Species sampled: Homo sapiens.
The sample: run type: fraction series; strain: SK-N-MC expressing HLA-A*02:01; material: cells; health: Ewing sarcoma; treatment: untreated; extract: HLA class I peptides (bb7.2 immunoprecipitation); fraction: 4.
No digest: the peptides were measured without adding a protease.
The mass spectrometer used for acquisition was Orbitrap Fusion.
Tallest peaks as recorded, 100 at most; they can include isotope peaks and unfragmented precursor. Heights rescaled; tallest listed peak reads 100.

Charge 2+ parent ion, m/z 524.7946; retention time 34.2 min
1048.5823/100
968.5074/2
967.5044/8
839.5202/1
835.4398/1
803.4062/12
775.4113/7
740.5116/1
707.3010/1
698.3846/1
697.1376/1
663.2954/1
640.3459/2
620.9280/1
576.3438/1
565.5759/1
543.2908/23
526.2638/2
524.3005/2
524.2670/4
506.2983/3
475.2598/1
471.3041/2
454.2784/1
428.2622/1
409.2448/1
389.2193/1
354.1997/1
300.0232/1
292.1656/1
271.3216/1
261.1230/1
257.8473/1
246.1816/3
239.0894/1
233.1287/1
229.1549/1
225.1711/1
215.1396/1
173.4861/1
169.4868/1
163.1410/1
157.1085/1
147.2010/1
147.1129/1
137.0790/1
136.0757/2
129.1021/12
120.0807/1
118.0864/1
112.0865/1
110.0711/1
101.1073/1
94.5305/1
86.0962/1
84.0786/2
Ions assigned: immonium L/I = 86.0962, immonium K = 101.1073, immonium R-NH3 = 112.0865, y1 = 118.0864, immonium Y = 136.0757, immonium Y isotope = 137.0790, y2-NH3 = 229.1549, y2 = 246.1816, internal-PYK = 389.2193, y3 = 409.2448, b4 = 428.2622, y4 = 506.2983, b5 = 543.2908, b6 = 640.3459, a7 = 775.4113, b7 = 803.4062, parent = 1048.5823
Best candidate: RITGDPYKV
Chance of being right: 90%
Competing matches: none
Modifications: none | Backbone bonds with an ion: 5 of 8 | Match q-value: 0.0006 | Protein's organism: Homo sapiens | Order not fixed by the main ion series: R1-G4